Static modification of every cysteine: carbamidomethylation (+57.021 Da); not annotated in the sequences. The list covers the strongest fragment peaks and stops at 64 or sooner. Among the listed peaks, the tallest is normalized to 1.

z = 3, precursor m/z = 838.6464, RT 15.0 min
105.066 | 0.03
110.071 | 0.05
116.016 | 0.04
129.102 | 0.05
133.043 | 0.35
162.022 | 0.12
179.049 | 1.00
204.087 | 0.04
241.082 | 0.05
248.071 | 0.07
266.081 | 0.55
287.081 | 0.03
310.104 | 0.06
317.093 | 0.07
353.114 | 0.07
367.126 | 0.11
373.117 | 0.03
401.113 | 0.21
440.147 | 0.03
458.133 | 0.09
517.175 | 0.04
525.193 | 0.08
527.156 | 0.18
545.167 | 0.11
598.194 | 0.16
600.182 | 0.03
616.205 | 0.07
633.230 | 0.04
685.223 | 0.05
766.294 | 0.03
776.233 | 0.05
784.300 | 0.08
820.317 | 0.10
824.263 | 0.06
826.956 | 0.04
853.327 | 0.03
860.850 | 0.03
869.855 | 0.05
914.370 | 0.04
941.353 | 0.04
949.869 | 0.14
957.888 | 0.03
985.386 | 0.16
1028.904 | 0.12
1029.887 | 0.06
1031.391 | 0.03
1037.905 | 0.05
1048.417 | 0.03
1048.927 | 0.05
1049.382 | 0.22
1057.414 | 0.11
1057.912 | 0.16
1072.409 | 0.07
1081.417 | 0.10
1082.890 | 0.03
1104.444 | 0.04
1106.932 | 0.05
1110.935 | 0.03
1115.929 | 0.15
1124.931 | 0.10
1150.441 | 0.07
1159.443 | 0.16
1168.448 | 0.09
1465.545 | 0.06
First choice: (pyro)-QECGSACVKTCSNPQHSCSSSC
How sure: 0.99
Modified residues: cyclisation to pyroglutamate on the N-terminus
Precursor error: +1.6 ppm
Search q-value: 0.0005
Source protein: Mucin-6 (MUC6, Q6W4X9)
Measured neutral mass: 2512.917 Da
Order not fixed by the main ion series: Q1-E2, K9-T10, C11-N13, P14-Q15
Peak identities:
ion	m/z
y1	179.049
y2	266.081
C(cam) immonium	133.043
y9	1049.382
b3	401.113
b5-H2O	527.156
b21-H2O²⁺	1159.443
y19²⁺ M+1	1057.912
y17²⁺	985.386
b6-H2O	598.194
b20-H2O²⁺	1115.929
y16²⁺	949.869
y18²⁺	1028.904
b5	545.167
y19²⁺	1057.414
b19²⁺	1081.417
b20²⁺	1124.931
y14²⁺	820.317
b21²⁺	1168.448
b4	458.133
y9²⁺	525.193
y3	353.114
b6	616.205
y2-H2O	248.071
b19-H2O²⁺	1072.409
b13	1465.545
y7	824.263
y15²⁺	869.855
y19-H2O²⁺ M+1	1048.927
H immonium	110.071
b7	776.233
b18²⁺	1037.905
b2	241.082
b16²⁺	914.370
b10	1104.444
a5	517.175
y16-NH3²⁺	941.353
y4	440.147
b17²⁺	957.888
y5	600.182
y19-H2O²⁺	1048.417
a3	373.117
y15-H2O²⁺	860.850

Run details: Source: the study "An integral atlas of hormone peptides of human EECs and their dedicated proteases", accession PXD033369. The sample was sourced from Homo sapiens. Sample conditions: genotype: wild type. Note that the peptides were measured with no protease digestion. Data acquired on Orbitrap Exploris 480.